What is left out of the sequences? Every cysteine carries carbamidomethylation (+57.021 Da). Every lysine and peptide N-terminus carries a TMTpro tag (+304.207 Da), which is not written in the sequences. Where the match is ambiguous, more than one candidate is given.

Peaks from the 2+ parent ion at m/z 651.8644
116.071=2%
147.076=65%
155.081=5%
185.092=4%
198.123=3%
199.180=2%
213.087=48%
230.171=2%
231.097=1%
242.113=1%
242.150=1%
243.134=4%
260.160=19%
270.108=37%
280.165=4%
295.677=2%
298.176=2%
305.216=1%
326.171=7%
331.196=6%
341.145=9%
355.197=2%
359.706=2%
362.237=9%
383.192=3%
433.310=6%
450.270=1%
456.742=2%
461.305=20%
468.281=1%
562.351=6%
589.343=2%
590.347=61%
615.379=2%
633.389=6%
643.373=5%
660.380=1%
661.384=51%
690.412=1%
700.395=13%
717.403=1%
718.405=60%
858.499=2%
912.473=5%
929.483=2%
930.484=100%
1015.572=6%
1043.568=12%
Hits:
  GVEAGPDLLQ, probability 99%
Calculated monoisotopic mass: 1301.7152 Da
Matched intensity: 93%
Bond coverage: 8 of 9
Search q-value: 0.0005
Order not fixed by the main ion series: P6-D7
What each peak is:
| m/z | ion |
|---|---|
| 147.08 | y1 |
| 155.08 | internal GP |
| 185.09 | internal PD-CO |
| 213.09 | internal PD |
| 242.15 | y2-H2O |
| 243.13 | y2-NH3 |
| 260.16 | y2 |
| 270.11 | internal GPD |
| 305.22 | tag ion |
| 326.17 | internal PDL |
| 341.15 | internal AGPD |
| 362.24 | b1 |
| 383.19 | internal GPDL |
| 433.31 | a2 |
| 461.31 | b2 |
| 562.35 | a3 |
| 590.35 | b3 |
| 633.39 | a4 |
| 643.37 | b4-H2O |
| 661.38 | b4 |
| 690.41 | a5 |
| 700.40 | b5-H2O |
| 718.41 | b5 |
| 912.47 | b7-H2O |
| 930.48 | b7 |
| 1015.57 | a8 |
| 1043.57 | b8 |

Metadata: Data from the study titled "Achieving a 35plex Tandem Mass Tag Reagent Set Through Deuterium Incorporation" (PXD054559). The specimen is from Homo sapiens. Conditions of this sample: material: cells. The protease used was trypsin. Fragmentation method: HCD.